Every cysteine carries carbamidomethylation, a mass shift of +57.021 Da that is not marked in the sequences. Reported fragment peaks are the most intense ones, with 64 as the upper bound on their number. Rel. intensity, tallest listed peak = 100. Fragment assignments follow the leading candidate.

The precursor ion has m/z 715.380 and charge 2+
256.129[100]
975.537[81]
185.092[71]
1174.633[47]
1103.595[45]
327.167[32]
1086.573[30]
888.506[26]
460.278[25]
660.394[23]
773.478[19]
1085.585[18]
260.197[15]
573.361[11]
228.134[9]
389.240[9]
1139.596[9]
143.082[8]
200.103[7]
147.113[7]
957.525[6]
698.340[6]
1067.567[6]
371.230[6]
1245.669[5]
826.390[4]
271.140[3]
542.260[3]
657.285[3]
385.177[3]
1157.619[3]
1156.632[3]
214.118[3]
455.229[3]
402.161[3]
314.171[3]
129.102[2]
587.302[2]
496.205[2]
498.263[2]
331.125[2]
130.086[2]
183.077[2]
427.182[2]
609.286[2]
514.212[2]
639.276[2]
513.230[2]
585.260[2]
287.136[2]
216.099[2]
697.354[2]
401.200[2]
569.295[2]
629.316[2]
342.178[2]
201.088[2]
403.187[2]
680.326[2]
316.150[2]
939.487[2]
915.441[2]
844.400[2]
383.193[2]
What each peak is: y1-H2O 129.102 | y1-NH3 130.086 | internal-AA 143.082 | y1 147.113 | internal-AE-H2O 183.077 | b2 185.092 | internal-AQ 200.103 | internal-AE 201.088 | internal-AAA 214.118 | internal-QS 216.099 | a3 228.134 | b3 256.129 | y2 260.197 | internal-AAQ 271.140 | internal-AQS 287.136 | internal-IAE 314.171 | internal-SDL 316.150 | b4 327.167 | internal-QSD 331.125 | internal-AAAQ 342.178 | y3-H2O 371.230 | y3 389.240 | internal-AQSD 402.161 | b5 455.229 | y4 460.278 | b6 542.260 | y5 573.361 | b7-H2O 639.276 | b7 657.285 | y6 660.394 | y7 773.478 | y8 888.506 | y9-H2O 957.525 | y9 975.537 | y10-H2O 1085.585 | y10-NH3 1086.573 | y10 1103.595 | y11-H2O 1156.632 | y11 1174.633 | y12 1245.669
Proposed peptides:
1) (+42.01)-AAAAQSDLSIAELK, probability 0.99
Modifications: acetylation on the N-terminus; Chemical formula: C61H104N16O23; Explained intensity: 91%; Backbone bonds with an ion: 12 of 13; Protein's organism: Trichoplusia ni

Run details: Organisms in this study: Spodoptera frugiperda and Trichoplusia ni. Sample conditions: strain: High Five; material: cells; extract: tryptic peptides, high pH reversed-phase prefractionated; method: MaxQuant Andromeda peak list, HCD FTMS. Digest: trypsin. Processing: isotope clusters collapsed and converted to charge 1; other peaks left as measured.